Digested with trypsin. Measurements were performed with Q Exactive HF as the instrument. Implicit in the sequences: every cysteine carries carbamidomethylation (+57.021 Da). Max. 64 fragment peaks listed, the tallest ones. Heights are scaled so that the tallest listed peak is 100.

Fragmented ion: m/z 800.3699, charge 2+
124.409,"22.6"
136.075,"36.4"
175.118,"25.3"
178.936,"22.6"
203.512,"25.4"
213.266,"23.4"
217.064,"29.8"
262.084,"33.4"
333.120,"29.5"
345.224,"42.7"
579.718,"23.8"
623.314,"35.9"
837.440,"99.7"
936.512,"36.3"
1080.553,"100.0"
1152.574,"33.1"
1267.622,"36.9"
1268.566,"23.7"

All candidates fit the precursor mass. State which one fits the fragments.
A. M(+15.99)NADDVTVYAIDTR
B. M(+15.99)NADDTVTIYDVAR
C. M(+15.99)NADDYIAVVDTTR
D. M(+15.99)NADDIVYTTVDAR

B (M(+15.99)NADDTVTIYDVAR).

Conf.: 0.99
Peak assignments:
* 837.440 = y7
* 345.224 = y3
* 1267.622 = y11
* 136.075 = immonium Y
* 936.512 = y8
* 623.314 = y5
* 262.084 = b2
* 1152.574 = y10
* 333.120 = b3
* 175.118 = y1